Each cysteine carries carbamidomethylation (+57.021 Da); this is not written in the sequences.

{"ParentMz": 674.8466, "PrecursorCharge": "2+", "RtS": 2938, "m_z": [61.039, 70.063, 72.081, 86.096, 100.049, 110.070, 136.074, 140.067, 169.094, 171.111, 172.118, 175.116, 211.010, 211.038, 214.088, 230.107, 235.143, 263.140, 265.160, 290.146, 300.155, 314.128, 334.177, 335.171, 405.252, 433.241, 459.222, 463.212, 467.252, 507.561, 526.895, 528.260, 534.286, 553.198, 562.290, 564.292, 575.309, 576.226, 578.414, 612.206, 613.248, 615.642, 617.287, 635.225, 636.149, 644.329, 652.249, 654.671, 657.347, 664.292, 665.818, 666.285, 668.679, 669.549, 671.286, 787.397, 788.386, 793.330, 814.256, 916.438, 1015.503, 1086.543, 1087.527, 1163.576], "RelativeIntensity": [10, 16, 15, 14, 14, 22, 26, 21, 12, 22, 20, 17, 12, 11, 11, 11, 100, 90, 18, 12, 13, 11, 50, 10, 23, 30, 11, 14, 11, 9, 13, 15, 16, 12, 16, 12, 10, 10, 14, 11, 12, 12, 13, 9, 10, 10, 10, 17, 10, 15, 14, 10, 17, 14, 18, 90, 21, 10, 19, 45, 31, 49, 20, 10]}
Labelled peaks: y1 +R at 175.116, y2 +D at 290.146, y5 +TAL at 575.309, y7 +PD at 787.397, y8 +E at 916.438, y9 +V at 1015.503, y10 +A at 1086.543, b2 +YV at 263.140, b3 +A at 334.177, b4 +V at 433.241, b5 +E at 562.290, a2 at 235.143, a4 at 405.252, VA internal at 171.111, AVE internal at 300.155, imm P at 70.063, imm V at 72.081, imm L/I at 86.096, imm Y at 136.074
Candidate sequences:
1. YVAVEPDTALDR - 0.99
Molecular formula: C59H93N15O21; Intensity explained: 53%; Neutral mass: 1347.679 Da; Order not fixed by the main ion series: Y1-V2, P6-D7, T8-L10

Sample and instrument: The material is from Haloferax mediterranei ATCC 33500. Conditions of this sample: strain: R-4 (ATCC 33500); material: membrane fraction (detergent micelles); genotype: wild type; treatment: anaerobic with 50 mM nitrate (denitrifying); time: 6 days anaerobic incubation; medium: 20% salt water with 0.5% yeast extract; extract: Triton X-100 solubilised membrane proteins; method: reversed-phase peptide LC, positive ESI QTOF, Auto MS/MS. Enzymatic digestion was performed using trypsin. Fragmented using CID.